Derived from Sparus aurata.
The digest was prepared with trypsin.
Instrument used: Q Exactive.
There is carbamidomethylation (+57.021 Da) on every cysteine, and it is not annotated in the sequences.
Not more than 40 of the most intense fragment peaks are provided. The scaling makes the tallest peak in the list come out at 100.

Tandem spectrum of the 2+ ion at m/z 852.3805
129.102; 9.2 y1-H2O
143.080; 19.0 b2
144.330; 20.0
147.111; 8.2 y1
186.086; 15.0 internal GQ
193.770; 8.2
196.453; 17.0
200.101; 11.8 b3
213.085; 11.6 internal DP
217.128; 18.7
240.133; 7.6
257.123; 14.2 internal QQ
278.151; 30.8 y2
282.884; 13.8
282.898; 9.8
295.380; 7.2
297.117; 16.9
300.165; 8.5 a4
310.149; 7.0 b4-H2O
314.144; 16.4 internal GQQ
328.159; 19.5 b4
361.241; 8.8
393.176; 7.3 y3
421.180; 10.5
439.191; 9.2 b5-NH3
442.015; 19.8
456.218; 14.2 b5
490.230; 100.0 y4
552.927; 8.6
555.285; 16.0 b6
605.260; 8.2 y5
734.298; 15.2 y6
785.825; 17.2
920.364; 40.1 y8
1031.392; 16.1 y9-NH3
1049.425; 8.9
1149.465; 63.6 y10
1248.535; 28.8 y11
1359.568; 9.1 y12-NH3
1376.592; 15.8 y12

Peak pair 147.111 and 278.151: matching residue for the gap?
The interval measures 131.040 and matches methionine (M), residue mass 131.040.

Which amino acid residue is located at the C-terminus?
That is lysine (K).

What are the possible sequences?
AAGQQVTQGEEDPDMK, 0.99

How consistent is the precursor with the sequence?
The calculated m/z equals 852.3807; accordingly, the error equals -0.2 ppm.

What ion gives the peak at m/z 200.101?
m/z 200.101 is identified as b3, representing the first 3 residues (AAG), charge 1+.

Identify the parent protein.
Smoothelin b (smtnb, A0A671UW55), residues 556 to 571.